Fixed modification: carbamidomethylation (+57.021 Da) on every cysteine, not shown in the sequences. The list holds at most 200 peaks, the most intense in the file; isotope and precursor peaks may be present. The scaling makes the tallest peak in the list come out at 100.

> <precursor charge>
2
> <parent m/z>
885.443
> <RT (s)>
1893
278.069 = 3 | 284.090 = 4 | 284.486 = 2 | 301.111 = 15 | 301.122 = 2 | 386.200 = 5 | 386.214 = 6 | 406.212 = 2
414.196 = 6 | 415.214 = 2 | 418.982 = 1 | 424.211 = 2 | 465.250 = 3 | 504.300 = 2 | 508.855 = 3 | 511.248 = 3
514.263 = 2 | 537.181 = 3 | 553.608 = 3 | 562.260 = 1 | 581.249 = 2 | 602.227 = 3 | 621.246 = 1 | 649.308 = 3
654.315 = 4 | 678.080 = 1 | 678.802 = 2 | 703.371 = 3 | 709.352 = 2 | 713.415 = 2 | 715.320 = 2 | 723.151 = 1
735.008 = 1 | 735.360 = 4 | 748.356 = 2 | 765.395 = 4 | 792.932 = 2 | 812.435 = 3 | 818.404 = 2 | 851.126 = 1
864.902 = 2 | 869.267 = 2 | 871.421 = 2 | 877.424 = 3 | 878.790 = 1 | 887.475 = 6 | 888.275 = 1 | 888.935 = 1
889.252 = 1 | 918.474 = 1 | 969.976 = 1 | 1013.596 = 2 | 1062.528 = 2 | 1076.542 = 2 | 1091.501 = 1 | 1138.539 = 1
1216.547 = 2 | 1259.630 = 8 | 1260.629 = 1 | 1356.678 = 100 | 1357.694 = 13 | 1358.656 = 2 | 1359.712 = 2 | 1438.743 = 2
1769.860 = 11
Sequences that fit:
#1 DQGLPPTGSVDAETLNR (90%)
PTMs: none
Share of listed intensity explained: 55%
Cleavages seen: 7 of 16
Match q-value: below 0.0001
Protein match: Localization factor PodJL (podJ, B8GXA0)
Species: Caulobacter vibrioides
Measured neutral mass: 1768.871 Da
Residues whose order the peaks leave open: D1-G3, P6-T7, G8-V10, E13-R17
Identified fragments: 703.37 = y6, 818.40 = y7, 1259.63 = y12, 1356.68 = y13, 301.11 = b3, 414.20 = b4, 511.25 = b5, 709.35 = b7, 1138.54 = b12, 284.09 = b3-NH3, 748.36 = b8-H2O, 1769.86 = parent, 1260.63 = y12 isotope

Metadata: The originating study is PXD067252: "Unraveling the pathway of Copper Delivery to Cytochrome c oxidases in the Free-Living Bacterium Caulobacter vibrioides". organism=Caulobacter vibrioides NA1000. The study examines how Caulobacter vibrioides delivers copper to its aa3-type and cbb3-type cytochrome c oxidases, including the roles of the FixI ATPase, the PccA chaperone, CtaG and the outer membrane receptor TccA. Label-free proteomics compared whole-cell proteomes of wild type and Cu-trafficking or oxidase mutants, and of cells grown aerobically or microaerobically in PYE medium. Sample details: strain: NA1000; material: whole cells. Peptides were generated by digestion with trypsin. Measured on timsTOF Pro.